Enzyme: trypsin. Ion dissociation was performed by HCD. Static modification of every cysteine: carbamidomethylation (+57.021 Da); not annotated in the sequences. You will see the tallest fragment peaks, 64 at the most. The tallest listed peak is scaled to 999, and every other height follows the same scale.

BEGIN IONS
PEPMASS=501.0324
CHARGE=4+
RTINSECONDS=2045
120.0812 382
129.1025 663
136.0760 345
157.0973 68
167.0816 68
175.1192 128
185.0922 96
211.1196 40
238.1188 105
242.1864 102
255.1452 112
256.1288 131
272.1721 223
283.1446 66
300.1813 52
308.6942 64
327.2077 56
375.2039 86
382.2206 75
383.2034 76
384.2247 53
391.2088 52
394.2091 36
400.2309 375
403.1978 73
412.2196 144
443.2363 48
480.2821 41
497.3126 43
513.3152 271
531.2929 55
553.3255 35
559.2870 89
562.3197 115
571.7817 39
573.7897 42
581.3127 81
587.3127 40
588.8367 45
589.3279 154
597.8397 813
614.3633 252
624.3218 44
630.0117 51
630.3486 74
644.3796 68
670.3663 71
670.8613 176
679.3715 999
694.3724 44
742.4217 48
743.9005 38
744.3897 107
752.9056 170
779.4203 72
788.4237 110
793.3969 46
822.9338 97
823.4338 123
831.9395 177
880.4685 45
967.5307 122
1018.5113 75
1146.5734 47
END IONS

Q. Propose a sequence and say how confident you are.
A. IKPSAFYARPQQTIQPR
Assignment confidence: confident

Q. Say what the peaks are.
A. 120.08 (imm F); 136.08 (imm Y); 157.10 (int. PS-CO); 167.08 (int. PS-H2O); 175.12 (y1); 185.09 (int. PS); 238.12 (int. PSA-H2O); 242.19 (b2); 255.15 (y2-NH3); 256.13 (int. PSA); 272.17 (y2); 382.22 (y3-H2O); 383.20 (y3-NH3); 384.22 (int. KPSA); 391.21 (int. YAR); 400.23 (y3); 403.20 (int. PSAF); 480.28 (b5-NH3); 497.31 (b5); 513.32 (y4); 562.32 (y9++); 587.31 (y15+++); 588.84 (y10-H2O++); 589.33 (y10-NH3++); 597.84 (y10++); 614.36 (y5); 630.01 (y16+++); 630.35 (b11++); 644.38 (b6); 670.37 (y11-H2O++); 670.86 (y11-NH3++); 679.37 (y11++); 694.37 (b12++); 742.42 (y6); 743.90 (y12-H2O++); 744.39 (y12-NH3++); 752.91 (y12++); 779.42 (y13-H2O++); 788.42 (y13++); 822.93 (y14-H2O++); 823.43 (y14-NH3++); 831.94 (y14++); 880.47 (y15++); 967.53 (y8)

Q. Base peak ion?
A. You are looking at y11++ at m/z 679.3715, which corresponds to the last 11 residues (YARPQQTIQPR), charge 2+.